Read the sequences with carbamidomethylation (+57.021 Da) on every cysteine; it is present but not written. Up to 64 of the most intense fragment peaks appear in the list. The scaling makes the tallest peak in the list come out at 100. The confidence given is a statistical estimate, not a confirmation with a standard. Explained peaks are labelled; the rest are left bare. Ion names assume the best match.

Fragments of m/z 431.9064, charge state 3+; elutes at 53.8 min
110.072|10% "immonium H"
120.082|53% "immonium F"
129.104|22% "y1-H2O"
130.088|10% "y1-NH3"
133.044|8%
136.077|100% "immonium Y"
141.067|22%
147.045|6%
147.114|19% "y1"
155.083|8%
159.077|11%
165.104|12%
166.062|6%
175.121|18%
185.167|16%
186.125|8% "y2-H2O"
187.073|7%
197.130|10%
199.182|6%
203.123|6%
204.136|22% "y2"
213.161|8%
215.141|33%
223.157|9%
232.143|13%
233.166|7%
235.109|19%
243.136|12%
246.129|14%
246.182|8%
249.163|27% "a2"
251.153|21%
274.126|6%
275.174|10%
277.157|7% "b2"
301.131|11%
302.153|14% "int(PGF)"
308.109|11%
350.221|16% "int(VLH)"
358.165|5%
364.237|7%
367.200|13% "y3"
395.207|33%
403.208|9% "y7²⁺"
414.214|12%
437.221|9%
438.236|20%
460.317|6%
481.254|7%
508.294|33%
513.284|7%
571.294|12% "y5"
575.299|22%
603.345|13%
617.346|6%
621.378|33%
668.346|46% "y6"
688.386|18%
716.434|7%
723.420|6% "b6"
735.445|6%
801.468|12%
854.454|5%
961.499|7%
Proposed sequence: YLVLHPGFYGK
Match confidence: 0.99
Alternatives: none found
Modified residues: none; Elemental formula: C65H92N14O14; Calculated monoisotopic mass: 1292.6917 Da; Precursor mass error: +4.3 ppm; Explained intensity: 40%; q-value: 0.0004; Order taken from the database: Y1-L2, V3-L4, G7-F8

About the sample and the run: The digesting enzyme was trypsin. Spectra were recorded on Orbitrap Fusion Lumos using HCD fragmentation.